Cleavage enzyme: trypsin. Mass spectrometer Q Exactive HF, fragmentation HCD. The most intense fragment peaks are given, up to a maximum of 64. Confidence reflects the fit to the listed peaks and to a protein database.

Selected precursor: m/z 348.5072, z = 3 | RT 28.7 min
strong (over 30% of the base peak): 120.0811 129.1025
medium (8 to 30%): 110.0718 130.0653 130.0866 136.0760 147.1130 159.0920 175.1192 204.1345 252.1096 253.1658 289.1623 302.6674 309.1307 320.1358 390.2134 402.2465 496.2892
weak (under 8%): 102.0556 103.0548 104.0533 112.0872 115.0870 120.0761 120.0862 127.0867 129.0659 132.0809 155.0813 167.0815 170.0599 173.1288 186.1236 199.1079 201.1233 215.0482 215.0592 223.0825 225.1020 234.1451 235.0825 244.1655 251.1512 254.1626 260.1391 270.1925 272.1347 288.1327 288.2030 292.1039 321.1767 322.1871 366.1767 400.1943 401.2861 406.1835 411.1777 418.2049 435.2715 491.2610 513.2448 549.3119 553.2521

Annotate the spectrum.
147.1130 [y1 +K], 204.1345 [y2 +G], 390.2134 [y3 +W], 491.2610 [y4 +T], 252.1096 [b2 +NH], 309.1307 [b3 +G], 406.1835 [b4 +P], 553.2521 [b5 +F], 129.1025 [y1-18], 130.0866 [y1-17], 186.1236 [y2-18], 235.0825 [b2-17], 292.1039 [b3-17], 127.0867 [int. GP-28], 155.0813 [int. GP], 260.1391 [int. TW-28], 288.1327 [int. TW], 110.0718 [immonium H], 120.0811 [immonium F], 159.0920 [immonium W]

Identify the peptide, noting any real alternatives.
1) NHGPFTWGK (near certain)

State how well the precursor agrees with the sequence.
Since the calculated m/z is 348.5068, the error works out to +1.3 ppm.

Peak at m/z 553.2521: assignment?
m/z: 553.2521 | Ion: b5 | Description: the first 5 residues (NHGPF), charge 1+